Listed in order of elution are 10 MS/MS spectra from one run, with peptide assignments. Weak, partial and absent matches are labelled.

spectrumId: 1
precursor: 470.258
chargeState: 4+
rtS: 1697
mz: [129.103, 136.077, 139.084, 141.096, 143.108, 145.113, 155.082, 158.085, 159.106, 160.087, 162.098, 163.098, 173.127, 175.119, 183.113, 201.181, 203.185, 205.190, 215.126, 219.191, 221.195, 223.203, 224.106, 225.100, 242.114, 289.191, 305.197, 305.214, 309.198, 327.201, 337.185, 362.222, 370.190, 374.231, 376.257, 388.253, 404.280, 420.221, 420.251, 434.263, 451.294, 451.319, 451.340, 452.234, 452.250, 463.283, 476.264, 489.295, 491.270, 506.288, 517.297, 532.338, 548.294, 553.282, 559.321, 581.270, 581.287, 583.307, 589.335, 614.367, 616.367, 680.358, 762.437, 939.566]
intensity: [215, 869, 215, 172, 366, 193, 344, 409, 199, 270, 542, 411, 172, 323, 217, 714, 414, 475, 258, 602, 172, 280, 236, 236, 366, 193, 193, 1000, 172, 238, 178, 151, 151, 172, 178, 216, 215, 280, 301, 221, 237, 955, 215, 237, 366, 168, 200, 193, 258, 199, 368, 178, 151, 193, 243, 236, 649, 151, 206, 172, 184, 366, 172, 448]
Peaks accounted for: 451.319 y1 +K[iTRAQ8plex], 452.250 b1 +[iTRAQ8plex]-M[Oxidation], 581.287 b2 +E, 680.358 b3 +V, 136.077 immonium Y, 305.214 whole tag
Proposed peptides:
  [iTRAQ8plex]-M[Oxidation]EVPGSITEYK[iTRAQ8plex], probability 0.90
Mods: an iTRAQ 8-plex tag on the N-terminus, oxidation on M1 and an iTRAQ 8-plex tag on K11
Formula: C69[13C]14H136N18[15N]2O26S
Bonds covered: 4 of 10
Observed mass: 1877.003 Da

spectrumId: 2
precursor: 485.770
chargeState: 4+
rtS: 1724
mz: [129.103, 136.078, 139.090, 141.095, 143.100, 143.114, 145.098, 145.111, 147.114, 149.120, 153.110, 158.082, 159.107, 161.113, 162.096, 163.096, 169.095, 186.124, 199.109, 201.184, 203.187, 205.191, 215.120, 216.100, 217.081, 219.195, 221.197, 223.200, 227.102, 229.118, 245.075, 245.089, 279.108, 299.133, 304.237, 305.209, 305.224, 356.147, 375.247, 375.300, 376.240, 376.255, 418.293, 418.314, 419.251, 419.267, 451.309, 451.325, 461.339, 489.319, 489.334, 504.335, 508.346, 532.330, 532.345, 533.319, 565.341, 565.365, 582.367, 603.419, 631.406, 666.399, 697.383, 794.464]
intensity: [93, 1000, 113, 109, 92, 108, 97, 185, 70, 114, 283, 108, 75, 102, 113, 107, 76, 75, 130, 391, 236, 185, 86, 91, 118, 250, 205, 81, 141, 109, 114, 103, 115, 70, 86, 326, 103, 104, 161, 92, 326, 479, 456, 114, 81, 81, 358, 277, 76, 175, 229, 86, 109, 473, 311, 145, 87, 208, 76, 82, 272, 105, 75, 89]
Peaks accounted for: 451.325 y1 +K[iTRAQ8plex], 582.367 y2 +M, 376.255 b1 +[iTRAQ8plex]-A, 489.334 b2 +I, 565.341 y2-NH3, 461.339 a2
Proposed peptides:
  [iTRAQ8plex]-AIIDSQAPEEMK[iTRAQ8plex], probability 0.90
Mods: an iTRAQ 8-plex tag on the N-terminus and an iTRAQ 8-plex tag on K12
Formula: C70[13C]14H142N20[15N]2O27S
Bonds covered: 4 of 11
Observed mass: 1939.051 Da

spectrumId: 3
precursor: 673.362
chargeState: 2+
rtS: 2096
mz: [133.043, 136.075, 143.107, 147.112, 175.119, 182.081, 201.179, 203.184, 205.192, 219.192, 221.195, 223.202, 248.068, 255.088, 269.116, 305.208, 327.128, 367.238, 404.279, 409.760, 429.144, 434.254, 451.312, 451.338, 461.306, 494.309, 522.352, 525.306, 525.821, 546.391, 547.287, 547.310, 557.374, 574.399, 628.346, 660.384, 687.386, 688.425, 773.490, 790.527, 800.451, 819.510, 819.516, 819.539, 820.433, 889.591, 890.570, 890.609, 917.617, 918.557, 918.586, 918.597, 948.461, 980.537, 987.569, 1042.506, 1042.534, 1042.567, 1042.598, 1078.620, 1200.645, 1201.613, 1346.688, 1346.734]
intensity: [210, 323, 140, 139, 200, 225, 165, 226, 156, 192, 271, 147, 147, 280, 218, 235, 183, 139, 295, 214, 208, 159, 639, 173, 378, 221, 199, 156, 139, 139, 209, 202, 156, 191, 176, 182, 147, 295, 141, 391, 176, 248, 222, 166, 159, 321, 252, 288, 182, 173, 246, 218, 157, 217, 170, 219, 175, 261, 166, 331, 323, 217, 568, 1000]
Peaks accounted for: 182.081 y1 +Y, 269.116 y2 +S, 429.144 y3 +C[Carbamidomethyl], 461.306 b1 +[iTRAQ8plex]-R, 574.399 b2 +L, 409.760 b4^2+ +PF, 557.374 b2-NH3, 133.043 immonium C(cam), 136.075 immonium Y
Proposed peptides:
  [iTRAQ8plex]-RLPFVC[Carbamidomethyl]SY, probability 0.90
Mods: an iTRAQ 8-plex tag on the N-terminus and carbamidomethylation on C6
Formula: C55[13C]7H96N15[15N]O15S
Bonds covered: 6 of 7
Observed mass: 1344.709 Da

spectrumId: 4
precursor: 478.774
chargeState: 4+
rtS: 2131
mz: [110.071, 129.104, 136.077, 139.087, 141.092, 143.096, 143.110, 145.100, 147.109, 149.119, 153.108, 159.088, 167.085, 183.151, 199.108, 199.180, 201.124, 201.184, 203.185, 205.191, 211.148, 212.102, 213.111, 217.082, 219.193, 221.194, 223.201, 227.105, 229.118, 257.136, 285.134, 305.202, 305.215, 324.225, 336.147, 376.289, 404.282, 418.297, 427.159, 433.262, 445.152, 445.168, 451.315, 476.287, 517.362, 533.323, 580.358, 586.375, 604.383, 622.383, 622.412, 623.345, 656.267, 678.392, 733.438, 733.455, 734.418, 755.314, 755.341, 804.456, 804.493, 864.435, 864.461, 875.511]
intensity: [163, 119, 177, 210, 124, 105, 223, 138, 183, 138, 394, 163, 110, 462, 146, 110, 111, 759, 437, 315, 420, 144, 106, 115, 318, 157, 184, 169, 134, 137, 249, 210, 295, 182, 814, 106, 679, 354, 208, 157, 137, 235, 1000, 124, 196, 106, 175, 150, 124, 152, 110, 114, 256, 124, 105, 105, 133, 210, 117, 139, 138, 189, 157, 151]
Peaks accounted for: 451.315 y1 +K[iTRAQ8plex], 418.297 b1 +[iTRAQ8plex]-L, 678.392 b3 +ME, 864.435 b5 +AD, 305.215 whole tag
Proposed peptides:
  [iTRAQ8plex]-LMEADIAIQGDK[iTRAQ8plex], probability 0.45
Observed mass: 1911.067 Da

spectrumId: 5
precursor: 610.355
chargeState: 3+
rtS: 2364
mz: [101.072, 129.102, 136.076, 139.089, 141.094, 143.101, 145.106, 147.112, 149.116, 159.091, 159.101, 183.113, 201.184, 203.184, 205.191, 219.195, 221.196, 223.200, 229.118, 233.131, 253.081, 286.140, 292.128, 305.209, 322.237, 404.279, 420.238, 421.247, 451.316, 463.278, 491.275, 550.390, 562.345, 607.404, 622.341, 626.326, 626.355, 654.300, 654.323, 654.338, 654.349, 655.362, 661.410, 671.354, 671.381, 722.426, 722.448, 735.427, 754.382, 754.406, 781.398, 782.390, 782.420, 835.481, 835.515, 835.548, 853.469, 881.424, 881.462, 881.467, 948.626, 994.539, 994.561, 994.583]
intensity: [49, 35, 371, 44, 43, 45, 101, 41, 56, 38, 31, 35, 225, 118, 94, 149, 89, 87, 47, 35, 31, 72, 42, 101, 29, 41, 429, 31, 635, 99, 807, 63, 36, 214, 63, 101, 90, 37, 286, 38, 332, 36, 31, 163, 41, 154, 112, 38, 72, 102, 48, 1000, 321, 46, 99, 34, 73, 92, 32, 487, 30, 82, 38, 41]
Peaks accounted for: 451.316 y1 +K[iTRAQ8plex], 550.390 y2 +V, 607.404 y3 +G, 722.426 y4 +D, 835.515 y5 +L, 420.238 b1 +[iTRAQ8plex]-D, 491.275 b2 +A, 654.338 b3 +Y, 782.390 b4 +Q, 881.467 b5 +V, 463.278 a2, 754.406 a4, 853.469 a5, 229.118 int. LD, 286.140 int. LDG, 292.128 int. YQ, 136.076 immonium Y, 305.209 whole tag
Proposed peptides:
  [iTRAQ8plex]-DAYQVILDGVK[iTRAQ8plex], probability 0.99
Mods: an iTRAQ 8-plex tag on the N-terminus and an iTRAQ 8-plex tag on K11
Formula: C69[13C]14H137N19[15N]2O24
Bonds covered: 10 of 10
Observed mass: 1828.043 Da

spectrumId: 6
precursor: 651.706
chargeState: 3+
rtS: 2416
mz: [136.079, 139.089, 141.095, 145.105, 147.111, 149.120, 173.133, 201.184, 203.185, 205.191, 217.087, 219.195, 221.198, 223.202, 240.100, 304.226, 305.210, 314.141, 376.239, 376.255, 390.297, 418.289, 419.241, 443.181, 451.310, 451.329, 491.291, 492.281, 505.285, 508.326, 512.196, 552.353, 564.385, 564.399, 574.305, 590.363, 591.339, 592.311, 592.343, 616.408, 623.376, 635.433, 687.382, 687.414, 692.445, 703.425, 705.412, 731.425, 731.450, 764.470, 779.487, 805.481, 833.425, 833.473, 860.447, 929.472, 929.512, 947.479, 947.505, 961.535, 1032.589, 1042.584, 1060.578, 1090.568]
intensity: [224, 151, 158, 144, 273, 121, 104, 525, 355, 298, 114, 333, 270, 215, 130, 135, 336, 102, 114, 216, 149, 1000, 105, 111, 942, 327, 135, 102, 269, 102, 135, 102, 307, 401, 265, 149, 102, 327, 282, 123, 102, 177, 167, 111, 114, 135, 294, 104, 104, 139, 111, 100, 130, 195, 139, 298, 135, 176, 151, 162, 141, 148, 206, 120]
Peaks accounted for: 451.310 y1 +K[iTRAQ8plex], 564.399 y2 +L, 635.433 y3 +A, 764.470 y4 +E, 376.255 b1 +[iTRAQ8plex]-A, 505.285 b2 +E, 705.412 b4 +SL, 833.473 b5 +Q, 961.535 b6 +Q, 1090.568 b7 +E, 574.305 b3-H2O, 305.210 whole tag
Proposed peptides:
  [iTRAQ8plex]-AESLQQEVEALK[iTRAQ8plex], probability 0.99
Mods: an iTRAQ 8-plex tag on the N-terminus and an iTRAQ 8-plex tag on K12
Formula: C71[13C]14H145N21[15N]2O28
Bonds covered: 10 of 11
Observed mass: 1952.096 Da

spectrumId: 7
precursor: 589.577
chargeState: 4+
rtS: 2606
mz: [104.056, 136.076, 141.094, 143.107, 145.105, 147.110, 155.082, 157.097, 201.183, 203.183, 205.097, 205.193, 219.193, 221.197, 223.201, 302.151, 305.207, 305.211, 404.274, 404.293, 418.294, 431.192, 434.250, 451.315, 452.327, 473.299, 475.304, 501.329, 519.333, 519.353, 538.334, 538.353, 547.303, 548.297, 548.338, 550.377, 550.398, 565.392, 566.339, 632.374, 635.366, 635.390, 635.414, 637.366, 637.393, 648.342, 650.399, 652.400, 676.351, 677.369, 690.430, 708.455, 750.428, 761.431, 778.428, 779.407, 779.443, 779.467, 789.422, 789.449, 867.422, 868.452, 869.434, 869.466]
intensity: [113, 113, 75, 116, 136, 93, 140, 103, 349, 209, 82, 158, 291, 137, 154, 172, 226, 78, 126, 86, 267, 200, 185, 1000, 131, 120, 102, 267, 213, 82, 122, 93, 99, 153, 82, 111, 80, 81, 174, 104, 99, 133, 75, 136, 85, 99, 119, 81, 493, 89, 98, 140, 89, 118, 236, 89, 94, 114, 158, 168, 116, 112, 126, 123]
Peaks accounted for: 451.315 y1 +K[iTRAQ8plex], 538.353 y2 +S, 635.414 y3 +P, 779.467 y5 +GS, 434.250 b1 +[iTRAQ8plex]-E, 548.297 b2 +N, 676.351 b3 +Q, 789.449 b4 +L, 761.431 y5-H2O, 302.151 int. PGF, 431.192 int. PGFE, 305.211 whole tag
Proposed peptides:
  [iTRAQ8plex]-ENQLLPGFELMGSPSK[iTRAQ8plex], probability 0.99
Mods: an iTRAQ 8-plex tag on the N-terminus and an iTRAQ 8-plex tag on K16
Formula: C91[13C]14H171N25[15N]2O31S
Bonds covered: 8 of 15
Observed mass: 2354.279 Da

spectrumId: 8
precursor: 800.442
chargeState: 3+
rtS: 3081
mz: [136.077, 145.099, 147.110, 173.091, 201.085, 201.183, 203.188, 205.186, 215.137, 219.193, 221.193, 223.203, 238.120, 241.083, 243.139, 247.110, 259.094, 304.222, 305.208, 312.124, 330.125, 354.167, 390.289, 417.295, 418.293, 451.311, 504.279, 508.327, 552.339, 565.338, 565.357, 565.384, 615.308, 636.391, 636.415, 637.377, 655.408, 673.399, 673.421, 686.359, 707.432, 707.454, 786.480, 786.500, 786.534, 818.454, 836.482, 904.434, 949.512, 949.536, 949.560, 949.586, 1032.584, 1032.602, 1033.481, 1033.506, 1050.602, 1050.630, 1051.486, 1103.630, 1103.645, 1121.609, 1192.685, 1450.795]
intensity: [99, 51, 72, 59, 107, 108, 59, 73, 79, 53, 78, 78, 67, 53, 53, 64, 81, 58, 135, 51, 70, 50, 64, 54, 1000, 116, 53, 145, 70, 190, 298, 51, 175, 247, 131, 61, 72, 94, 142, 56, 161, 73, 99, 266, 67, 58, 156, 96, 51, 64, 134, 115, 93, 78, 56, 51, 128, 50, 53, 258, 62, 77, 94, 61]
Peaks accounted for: 451.311 y1 +K[iTRAQ8plex], 508.327 y2 +G, 565.357 y3 +G, 636.391 y4 +A, 707.432 y5 +A, 836.482 y6 +E, 418.293 b1 +[iTRAQ8plex]-L, 673.421 b4 +PGT, 786.500 b5 +I, 949.560 b6 +Y, 1050.602 b7 +T, 1192.685 b9 +AA, 1450.795 b11 +EE, 818.454 y6-H2O, 655.408 b4-H2O, 1032.602 b7-H2O, 1103.645 b8-H2O, 173.091 int. TA, 201.085 int. AE, 215.137 int. TI, 241.083 int. EE-H2O, 259.094 int. EE, 330.125 int. AEE, 136.077 immonium Y
Proposed peptides:
  [iTRAQ8plex]-LPGTIYTAAEEIEAAGGK[iTRAQ8plex], probability 0.99
Mods: an iTRAQ 8-plex tag on the N-terminus and an iTRAQ 8-plex tag on K18
Formula: C93[13C]14H175N25[15N]2O34
Bonds covered: 13 of 17
Observed mass: 2398.304 Da

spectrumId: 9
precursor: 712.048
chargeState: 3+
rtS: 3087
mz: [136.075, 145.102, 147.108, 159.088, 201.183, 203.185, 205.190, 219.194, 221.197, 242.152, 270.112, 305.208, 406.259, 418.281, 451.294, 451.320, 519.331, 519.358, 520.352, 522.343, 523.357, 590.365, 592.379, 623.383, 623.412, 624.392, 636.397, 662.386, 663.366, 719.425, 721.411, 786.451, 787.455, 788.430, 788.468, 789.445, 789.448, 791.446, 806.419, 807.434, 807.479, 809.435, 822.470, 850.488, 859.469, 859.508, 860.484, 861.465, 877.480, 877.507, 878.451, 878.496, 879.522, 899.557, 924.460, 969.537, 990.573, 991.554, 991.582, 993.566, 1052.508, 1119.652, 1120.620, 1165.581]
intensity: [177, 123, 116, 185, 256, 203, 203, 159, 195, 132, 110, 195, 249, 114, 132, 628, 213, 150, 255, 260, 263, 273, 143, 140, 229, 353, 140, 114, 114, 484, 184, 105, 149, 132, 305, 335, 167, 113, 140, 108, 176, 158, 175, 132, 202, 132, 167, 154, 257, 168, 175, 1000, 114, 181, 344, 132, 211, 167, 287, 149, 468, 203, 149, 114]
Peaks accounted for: 451.320 y1 +K[iTRAQ8plex], 636.397 y3 +GQ, 822.470 y4 +W, 969.537 y5 +F, 663.366 y8^2+ +DQI, 809.435 b4, 924.460 b5 +D, 1052.508 b6 +Q, 1165.581 b7 +I
Proposed peptides:
  [iTRAQ8plex]-LEDFDQIFWGQK[iTRAQ8plex], probability 0.99
Mods: an iTRAQ 8-plex tag on the N-terminus and an iTRAQ 8-plex tag on K12
Formula: C86[13C]14H148N22[15N]2O27
Bonds covered: 7 of 11
Observed mass: 2133.122 Da

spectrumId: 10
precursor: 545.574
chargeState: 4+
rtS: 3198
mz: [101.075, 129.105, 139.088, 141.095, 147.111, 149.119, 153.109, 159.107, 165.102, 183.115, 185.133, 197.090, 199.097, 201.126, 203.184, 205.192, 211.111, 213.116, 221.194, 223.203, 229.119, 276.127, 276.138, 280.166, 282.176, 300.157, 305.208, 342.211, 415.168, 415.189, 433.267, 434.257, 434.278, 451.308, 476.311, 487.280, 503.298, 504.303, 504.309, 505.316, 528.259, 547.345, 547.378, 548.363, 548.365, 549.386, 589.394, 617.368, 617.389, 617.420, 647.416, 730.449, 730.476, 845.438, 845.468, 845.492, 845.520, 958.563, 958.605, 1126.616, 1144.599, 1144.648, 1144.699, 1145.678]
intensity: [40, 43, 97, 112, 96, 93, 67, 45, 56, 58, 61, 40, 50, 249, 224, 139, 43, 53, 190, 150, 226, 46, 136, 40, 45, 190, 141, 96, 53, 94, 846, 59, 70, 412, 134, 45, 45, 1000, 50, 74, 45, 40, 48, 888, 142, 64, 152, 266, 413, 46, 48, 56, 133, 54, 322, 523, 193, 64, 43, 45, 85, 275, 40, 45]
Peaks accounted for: 548.365 y2 +PK[iTRAQ8plex], 433.267 b1 +[iTRAQ8plex]-Q, 504.309 b2 +A, 617.389 b3 +L, 730.476 b4 +L, 845.492 b5 +D, 958.605 b6 +I, 1144.648 b8 +AD, 487.280 b2-NH3, 476.311 a2, 589.394 a3, 300.157 int. DIA
Proposed peptides:
  [iTRAQ8plex]-QALLDIADLFQVPK[iTRAQ8plex], probability 0.99
Mods: an iTRAQ 8-plex tag on the N-terminus and an iTRAQ 8-plex tag on K14
Formula: C87[13C]14H167N23[15N]2O27
Bonds covered: 8 of 13
Observed mass: 2178.267 Da

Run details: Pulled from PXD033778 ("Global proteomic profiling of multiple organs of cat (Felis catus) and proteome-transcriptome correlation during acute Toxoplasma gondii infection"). The sample was taken from Felis catus. Sample conditions: time: 7 days post-infection. The digesting enzyme was trypsin. The instrument was TripleTOF 5600.